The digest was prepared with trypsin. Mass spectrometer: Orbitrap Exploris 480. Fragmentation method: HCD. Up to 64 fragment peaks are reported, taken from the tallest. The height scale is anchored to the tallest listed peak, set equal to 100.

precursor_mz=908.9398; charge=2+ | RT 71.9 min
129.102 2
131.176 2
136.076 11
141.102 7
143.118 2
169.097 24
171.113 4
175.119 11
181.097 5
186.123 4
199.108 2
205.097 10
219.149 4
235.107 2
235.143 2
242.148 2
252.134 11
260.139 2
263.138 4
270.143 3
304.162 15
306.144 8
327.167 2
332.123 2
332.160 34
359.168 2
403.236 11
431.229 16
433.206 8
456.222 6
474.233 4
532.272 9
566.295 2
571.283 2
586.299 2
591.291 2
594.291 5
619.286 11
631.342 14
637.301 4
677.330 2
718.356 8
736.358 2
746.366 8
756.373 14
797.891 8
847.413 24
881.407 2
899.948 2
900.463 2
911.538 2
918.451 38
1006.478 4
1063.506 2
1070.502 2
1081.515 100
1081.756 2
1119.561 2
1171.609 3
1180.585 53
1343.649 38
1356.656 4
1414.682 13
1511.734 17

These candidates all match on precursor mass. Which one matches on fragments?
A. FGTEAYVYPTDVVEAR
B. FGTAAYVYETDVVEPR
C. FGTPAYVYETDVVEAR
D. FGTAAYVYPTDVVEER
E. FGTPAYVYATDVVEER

E fits best. The b and y ions that match come to 5 for A, 5 for B, 13 for C, 11 for D and 19 for E.

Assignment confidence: 0.99
Peak annotations: 175.119 is y1 +R, 304.162 is y2 +E, 433.206 is y3 +E, 532.272 is y4 +V, 631.342 is y5 +V, 746.366 is y6 +D, 847.413 is y7 +T, 918.451 is y8 +A, 1081.515 is y9 +Y, 1180.585 is y10 +V, 1343.649 is y11 +Y, 1414.682 is y12 +A, 1511.734 is y13 +P, 756.373 is y13++, 205.097 is b2 +FG, 306.144 is b3 +T, 474.233 is b5 +PA, 637.301 is b6 +Y, 736.358 is b7 +V, 1063.506 is y9-H2O, 797.891 is y14-H2O++, 456.222 is b5-H2O, 619.286 is b6-H2O, 718.356 is b7-H2O, 141.102 is internal-PA-CO, 169.097 is internal-PA, 171.113 is internal-TP-CO, 181.097 is internal-TP-H2O, 199.108 is internal-TP, 235.107 is internal-AY, 235.143 is internal-YV-CO, 252.134 is internal-TPA-H2O, 263.138 is internal-YV, 270.143 is internal-TPA, 327.167 is internal-GTPA, 332.160 is internal-PAY, 431.229 is internal-PAYV, 594.291 is internal-PAYVY, 136.076 is imm. Y